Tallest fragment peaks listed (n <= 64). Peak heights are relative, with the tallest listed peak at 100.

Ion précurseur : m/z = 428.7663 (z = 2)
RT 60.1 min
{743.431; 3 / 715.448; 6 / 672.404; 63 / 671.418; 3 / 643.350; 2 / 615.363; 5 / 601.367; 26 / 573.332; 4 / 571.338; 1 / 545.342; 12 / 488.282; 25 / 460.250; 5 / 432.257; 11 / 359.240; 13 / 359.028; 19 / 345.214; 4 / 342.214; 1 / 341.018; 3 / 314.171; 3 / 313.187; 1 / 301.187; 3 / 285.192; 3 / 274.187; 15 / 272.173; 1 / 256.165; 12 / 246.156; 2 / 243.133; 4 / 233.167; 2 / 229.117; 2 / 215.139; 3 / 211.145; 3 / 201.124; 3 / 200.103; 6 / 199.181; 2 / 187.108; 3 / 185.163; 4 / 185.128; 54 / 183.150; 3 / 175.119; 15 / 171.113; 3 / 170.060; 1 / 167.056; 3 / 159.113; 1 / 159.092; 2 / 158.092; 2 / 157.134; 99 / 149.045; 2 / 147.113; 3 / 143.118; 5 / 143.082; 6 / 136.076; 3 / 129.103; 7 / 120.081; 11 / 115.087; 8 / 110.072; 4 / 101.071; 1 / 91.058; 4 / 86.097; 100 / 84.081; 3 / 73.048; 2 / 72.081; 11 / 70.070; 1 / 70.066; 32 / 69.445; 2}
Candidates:
  ALALELAR | 99%
Mods: none
Elemental formula: C38H69N11O11
Theoretical neutral mass: 855.5178 Da
Mass error: +0.3 ppm
Matched intensity: 63%
Backbone bonds with an ion: 6 of 7
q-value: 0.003
Stretches of unproven order: A1-L2
Annotation: 86.097 is imm L/I | 157.134 is a2 | 158.092 is y1-NH3 | 175.119 is y1 | 185.128 is b2 | 215.139 is LE-CO internal | 243.133 is LE internal | 246.156 is y2 | 256.165 is b3 | 301.187 is y5^2 | 314.171 is ALE internal | 342.214 is y3-NH3 | 359.240 is y3 | 488.282 is y4 | 601.367 is y5 | 672.404 is y6

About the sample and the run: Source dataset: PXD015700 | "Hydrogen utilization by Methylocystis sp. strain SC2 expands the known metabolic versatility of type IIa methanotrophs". organism=Methylocystis hydrogenophila. Recorded for this sample: strain: SC2; material: cells. Enzyme: trypsin. MS instrument: Q Exactive.